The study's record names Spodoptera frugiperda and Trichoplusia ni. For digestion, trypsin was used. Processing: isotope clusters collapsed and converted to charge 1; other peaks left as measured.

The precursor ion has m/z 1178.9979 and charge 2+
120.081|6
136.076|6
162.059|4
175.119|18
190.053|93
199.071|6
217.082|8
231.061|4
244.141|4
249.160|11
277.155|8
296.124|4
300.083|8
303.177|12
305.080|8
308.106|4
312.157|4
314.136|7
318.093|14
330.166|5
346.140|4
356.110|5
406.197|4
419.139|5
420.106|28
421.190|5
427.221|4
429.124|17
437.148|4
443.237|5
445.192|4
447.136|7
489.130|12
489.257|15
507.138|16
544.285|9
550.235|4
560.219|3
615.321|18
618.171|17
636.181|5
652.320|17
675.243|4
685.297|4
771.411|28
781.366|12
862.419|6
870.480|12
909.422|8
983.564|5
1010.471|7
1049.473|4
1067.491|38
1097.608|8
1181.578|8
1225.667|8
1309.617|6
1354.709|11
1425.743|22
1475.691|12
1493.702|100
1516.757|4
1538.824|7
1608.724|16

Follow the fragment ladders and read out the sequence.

With m/z 1178.9979 and charge 2+, the precursor has a neutral mass of 2355.981 Da.

We read the y series from the C-terminus, starting from water plus a proton (19.018):
y1 175.119: +156.101 = R
y2 303.177: +128.058 = Q
y3 489.257: +186.080 = W
y4 652.320: +163.063 = Y
y5 781.366: +129.046 = E
y6 909.422: +128.056 = Q
y7 1010.471: +101.049 = T
y8 1067.491: +57.020 = G
y10 1309.617: +242.126 = a gap consistent with E + L/I, or K + N
y12 1493.702: +184.085 = a gap consistent with P + S
y13 1608.724: +115.022 = D
Delta (MH+ - last y): 748.26 = a gap (residues unknown)

b series, N-terminal end first, starting from the mass of a proton (1.007):
b1 190.053: +189.046 = M(+15.99) with the terminal +42.01
b2 305.080: +115.027 = D
b3 420.106: +115.026 = D
b4 507.138: +87.032 = S
b5 636.181: +129.043 = E

The complement of y 1608.724 lies 113.09 from b 636.181: L/I

Putting the steps together: [Acetyl]-M[Oxidation]DDSELD[gap 184.085][gap 242.126]GTQEYWQR. This is not a full sequence. Leu and Ile weigh the same, so both are written L.

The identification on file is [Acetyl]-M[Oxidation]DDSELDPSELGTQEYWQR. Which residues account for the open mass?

- PS: calculated 184.085, observed 184.085
- EL: calculated 242.127, observed 242.126
Peptide mass: 2355.980 Da (calculated).

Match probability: 0.99
Fragment annotation: 136.08: imm Y; 162.06: a(1); 175.12: y(1); 190.05: b(1); 199.07: SE-H2O internal; 217.08: SE internal; 231.06: DD internal; 296.12: PSE-H2O internal; 300.08: DDS-H2O internal; 303.18: y(2); 305.08: b(2); 312.16: SEL-H2O internal; 314.14: PSE internal; 318.09: DDS internal; 330.17: SEL internal; 356.11: b(3)-CH4SO; 420.11: b(3); 427.22: PSEL internal; 445.19: DSEL internal; 447.14: DDSE internal; 489.13: b(4)-H2O; 489.26: y(3); 507.14: b(4); 618.17: b(5)-H2O; 636.18: b(5); 652.32: y(4); 781.37: y(5); 909.42: y(6); 1010.47: y(7); 1049.47: y(8)-H2O; 1067.49: y(8); 1309.62: y(10); 1475.69: y(12)-H2O; 1493.70: y(12); 1608.72: y(13)